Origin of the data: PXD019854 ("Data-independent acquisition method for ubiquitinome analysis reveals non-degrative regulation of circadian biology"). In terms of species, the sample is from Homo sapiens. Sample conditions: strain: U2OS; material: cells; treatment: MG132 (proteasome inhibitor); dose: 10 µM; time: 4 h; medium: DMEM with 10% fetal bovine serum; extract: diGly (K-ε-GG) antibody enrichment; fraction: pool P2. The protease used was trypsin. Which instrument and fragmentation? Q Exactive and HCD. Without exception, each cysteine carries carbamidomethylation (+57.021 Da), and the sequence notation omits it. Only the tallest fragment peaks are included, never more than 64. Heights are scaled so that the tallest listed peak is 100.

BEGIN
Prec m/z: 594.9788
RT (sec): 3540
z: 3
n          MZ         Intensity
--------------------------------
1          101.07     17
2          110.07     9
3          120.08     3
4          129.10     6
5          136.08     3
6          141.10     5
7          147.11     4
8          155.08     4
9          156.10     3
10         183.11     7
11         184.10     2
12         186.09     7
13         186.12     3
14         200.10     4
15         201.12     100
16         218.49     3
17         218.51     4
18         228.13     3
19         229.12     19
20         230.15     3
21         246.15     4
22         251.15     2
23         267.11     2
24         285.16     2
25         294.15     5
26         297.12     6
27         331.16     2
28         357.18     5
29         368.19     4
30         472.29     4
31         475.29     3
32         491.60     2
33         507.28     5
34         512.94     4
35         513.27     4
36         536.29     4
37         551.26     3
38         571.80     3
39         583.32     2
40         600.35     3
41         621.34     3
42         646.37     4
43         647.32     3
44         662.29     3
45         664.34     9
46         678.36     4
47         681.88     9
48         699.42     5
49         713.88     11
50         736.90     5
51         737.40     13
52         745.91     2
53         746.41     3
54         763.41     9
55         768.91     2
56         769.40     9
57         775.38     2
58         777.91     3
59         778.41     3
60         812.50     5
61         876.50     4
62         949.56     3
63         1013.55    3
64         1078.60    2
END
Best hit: DLQANVEHLVQK(gg)M(ox)K
ID confidence: 99%
Error: +2.9 ppm; Protein's organism: Homo sapiens
Identified fragments: 101.07 immonium Q, 110.07 immonium H, 129.10 y1-H2O, 147.11 y1, 186.09 int AN, 200.10 int QA, 201.12 a2, 228.13 int VQ, 229.12 b2, 230.15 y2-CH4SO, 251.15 int HL, 267.11 int EH, 285.16 int ANV, 294.15 y2, 357.18 b3, 472.29 y3-CH4SO, 475.29 y7-CH4SO^2, 507.28 y7^2, 536.29 y3, 571.80 y8^2, 600.35 y4-CH4SO, 621.34 y9^2, 647.32 y4-NH3, 664.34 y4, 678.36 y10^2, 681.88 y11-CH4SO^2, 699.42 y5-CH4SO, 713.88 y11^2, 745.91 y12-CH4SO^2, 746.41 y12-CH4SO^2+i, 763.41 y5, 768.91 y12-H2O^2, 769.40 y12-NH3^2, 777.91 y12^2, 778.41 y12^2+i, 812.50 y6-CH4SO, 876.50 y6, 949.56 y7-CH4SO, 1013.55 y7, 1078.60 y8-CH4SO